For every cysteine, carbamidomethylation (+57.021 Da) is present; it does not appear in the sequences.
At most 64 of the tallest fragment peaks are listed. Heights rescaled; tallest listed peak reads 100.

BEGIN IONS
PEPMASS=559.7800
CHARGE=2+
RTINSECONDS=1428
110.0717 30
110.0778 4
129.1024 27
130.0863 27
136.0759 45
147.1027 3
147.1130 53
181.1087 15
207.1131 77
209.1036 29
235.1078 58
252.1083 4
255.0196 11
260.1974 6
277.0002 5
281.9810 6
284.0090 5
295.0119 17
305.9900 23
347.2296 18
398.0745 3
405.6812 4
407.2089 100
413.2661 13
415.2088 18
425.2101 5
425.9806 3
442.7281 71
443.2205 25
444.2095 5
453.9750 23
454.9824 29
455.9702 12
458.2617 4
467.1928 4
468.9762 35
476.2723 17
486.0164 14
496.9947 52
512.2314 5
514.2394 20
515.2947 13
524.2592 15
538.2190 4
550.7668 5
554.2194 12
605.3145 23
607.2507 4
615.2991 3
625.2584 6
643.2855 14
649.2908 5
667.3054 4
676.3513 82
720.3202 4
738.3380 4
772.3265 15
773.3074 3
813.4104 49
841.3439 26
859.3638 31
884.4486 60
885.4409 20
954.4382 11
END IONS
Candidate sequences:
  AYAHAEESIK, probability 99%
Modified residues: none; Chemical formula: C49H75N13O17; Theoretical neutral mass: 1117.5404 Da; Matched intensity: 69%; Protein: 2-hydroxyacyl-CoA lyase 1 (HACL1, Q9UJ83); Protein positions: 225-234; Observed mass: 1117.545 Da; Order not fixed by the main ion series: none
Peak annotations:
- immonium H, 110.0717
- y1-H2O, 129.1024
- y1-NH3, 130.0863
- immonium Y, 136.0759
- y1, 147.1130
- int. AH-CO, 181.1087
- a2, 207.1131
- int. AH, 209.1036
- b2, 235.1078
- y2, 260.1974
- y3, 347.2296
- y7++, 407.2089
- y8++, 442.7281
- y4-H2O, 458.2617
- y4, 476.2723
- b5, 514.2394
- y9++, 524.2592
- prec-H2O++, 550.7668
- y5, 605.3145
- b6, 643.2855
- y6, 676.3513
- b7, 772.3265
- y7, 813.4104
- b8-H2O, 841.3439
- b8, 859.3638
- y8, 884.4486
- b9-H2O, 954.4382

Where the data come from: Species: Homo sapiens. How were the ions fragmented? By HCD.